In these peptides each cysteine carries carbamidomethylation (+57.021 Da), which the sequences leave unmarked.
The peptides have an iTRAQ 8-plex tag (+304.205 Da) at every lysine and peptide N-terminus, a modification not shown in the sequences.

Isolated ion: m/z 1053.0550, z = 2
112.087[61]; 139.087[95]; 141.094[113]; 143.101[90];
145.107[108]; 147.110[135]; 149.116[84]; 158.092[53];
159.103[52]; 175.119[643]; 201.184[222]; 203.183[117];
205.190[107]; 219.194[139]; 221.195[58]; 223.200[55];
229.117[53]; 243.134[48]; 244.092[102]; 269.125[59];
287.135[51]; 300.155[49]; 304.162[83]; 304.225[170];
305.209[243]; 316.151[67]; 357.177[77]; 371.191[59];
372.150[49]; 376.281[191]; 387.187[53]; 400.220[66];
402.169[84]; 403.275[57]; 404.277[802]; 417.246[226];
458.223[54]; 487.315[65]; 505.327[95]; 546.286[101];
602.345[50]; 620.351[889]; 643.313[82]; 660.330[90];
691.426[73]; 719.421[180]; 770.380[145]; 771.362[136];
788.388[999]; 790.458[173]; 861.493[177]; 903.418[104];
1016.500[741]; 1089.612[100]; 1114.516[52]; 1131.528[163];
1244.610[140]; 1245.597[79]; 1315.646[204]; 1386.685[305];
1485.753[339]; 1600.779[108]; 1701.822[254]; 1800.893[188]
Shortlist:
- VTDVAALDLDQNELER (confidence 0.99)
Modified residues: only the fixed ones; Precursor error: -0.0 ppm; Intensity explained: 78%
Ions assigned:
175.119 → y1
304.162 → y2
417.246 → y3
546.286 → y4
660.330 → y5
788.388 → y6
903.418 → y7
1016.500 → y8
1131.528 → y9
1244.610 → y10
1315.646 → y11
1386.685 → y12
1485.753 → y13
1600.779 → y14
1701.822 → y15
404.277 → b1
505.327 → b2
620.351 → b3
719.421 → b4
790.458 → b5
861.493 → b6
1089.612 → b8
158.092 → y1-NH3
287.135 → y2-NH3
400.220 → y3-NH3
643.313 → y5-NH3
770.380 → y6-H2O
771.362 → y6-NH3
487.315 → b2-H2O
602.345 → b3-H2O
376.281 → a1
691.426 → a4
229.117 → int LD
243.134 → int EL
244.092 → int DQ
300.155 → int ALD
316.151 → int TDV
357.177 → int LDQ
371.191 → int AALD
372.150 → int QNE
387.187 → int TDVA
112.087 → Imm-R-NH3

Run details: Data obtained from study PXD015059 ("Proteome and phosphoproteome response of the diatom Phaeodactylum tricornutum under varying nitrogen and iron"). The sample material stems from Phaeodactylum tricornutum. Sample conditions: material: cells. Digested with trypsin. Which instrument? LTQ Orbitrap Velos.